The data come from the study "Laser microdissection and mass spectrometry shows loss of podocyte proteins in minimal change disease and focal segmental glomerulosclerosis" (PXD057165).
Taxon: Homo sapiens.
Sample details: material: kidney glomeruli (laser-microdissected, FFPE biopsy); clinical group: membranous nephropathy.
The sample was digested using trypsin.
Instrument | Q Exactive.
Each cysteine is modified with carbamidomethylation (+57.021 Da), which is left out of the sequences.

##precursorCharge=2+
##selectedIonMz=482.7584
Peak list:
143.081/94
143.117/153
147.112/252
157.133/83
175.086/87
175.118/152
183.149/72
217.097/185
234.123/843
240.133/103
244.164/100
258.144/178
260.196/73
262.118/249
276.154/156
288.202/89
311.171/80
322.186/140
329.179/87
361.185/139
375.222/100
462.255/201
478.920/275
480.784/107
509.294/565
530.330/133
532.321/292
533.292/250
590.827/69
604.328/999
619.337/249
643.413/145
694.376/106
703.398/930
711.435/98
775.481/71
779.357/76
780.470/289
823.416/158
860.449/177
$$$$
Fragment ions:
- 147.112: y1
- 234.123: a2
- 260.196: y2
- 262.118: b2
- 361.185: b3
- 604.328: y5
- 703.398: y6
Matches:
  NFVSQELK (very likely, 95%)
Modified residues: none
Theoretical neutral mass: 963.5025 Da
Intensity explained: 40%
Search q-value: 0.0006
Species: Homo sapiens
Order not shown by the fragments: N1-F2, S4-E6